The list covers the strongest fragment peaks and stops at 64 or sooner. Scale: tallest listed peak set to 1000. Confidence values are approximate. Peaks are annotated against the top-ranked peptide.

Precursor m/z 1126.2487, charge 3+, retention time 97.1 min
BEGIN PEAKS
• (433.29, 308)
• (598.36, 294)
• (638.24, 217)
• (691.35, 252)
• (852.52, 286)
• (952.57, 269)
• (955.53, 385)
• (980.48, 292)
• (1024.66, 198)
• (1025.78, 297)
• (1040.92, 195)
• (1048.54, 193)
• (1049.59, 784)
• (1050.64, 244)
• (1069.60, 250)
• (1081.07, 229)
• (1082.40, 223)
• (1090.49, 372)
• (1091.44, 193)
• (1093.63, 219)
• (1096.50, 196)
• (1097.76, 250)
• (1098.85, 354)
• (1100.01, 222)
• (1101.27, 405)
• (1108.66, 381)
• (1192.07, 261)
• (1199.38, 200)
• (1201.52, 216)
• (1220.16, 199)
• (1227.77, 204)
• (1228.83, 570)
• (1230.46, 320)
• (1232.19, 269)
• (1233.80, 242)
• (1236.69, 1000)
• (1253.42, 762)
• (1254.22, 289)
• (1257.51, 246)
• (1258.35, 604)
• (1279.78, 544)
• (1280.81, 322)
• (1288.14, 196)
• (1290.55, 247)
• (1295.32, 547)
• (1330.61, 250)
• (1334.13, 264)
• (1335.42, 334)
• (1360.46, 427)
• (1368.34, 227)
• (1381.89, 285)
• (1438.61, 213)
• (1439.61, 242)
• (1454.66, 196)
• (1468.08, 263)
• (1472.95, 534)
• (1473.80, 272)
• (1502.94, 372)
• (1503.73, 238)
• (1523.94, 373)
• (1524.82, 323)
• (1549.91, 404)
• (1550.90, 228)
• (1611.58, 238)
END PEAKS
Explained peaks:
b1	433.29
y5	638.24
y7	852.52
y8	980.48
b7	1048.54
b17 2+	1049.59
y9	1093.63
b19 2+	1199.38
y10	1279.78
y10 iso1	1280.81
y23 2+	1330.61
b23 2+	1438.61
y26 2+	1472.95
b24 2+	1502.94
y13	1549.91
y13 iso1	1550.90
What it could be:
1. (tmtpro)-QPSTQSDTYSMLALGNVWLQTLHQPTR - 90%
Modifications: a TMTpro tag on the N-terminus | Precursor error: +1.1 ppm | Matched intensity: 26% | Backbone bonds with an ion: 11 of 26 | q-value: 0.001 | Protein match: RNA polymerase-associated protein CTR9 homolog (CTR9, Q6PD62) | Location: 594-620 | Organism: Homo sapiens

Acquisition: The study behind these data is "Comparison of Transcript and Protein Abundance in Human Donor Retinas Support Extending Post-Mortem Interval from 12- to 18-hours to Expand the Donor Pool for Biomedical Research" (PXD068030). Species sampled: Homo sapiens. Recorded for this sample: material: retina (macular punch inferior to fovea); mixed in multiplex: post-mortem interval 12 h and 18 h, 7 donors; fraction: high pH fraction 33% acetonitrile. The digest was prepared with trypsin. Instrument: Orbitrap Eclipse, CID. Low-resolution MS/MS; allow 0.5 m/z on fragment masses.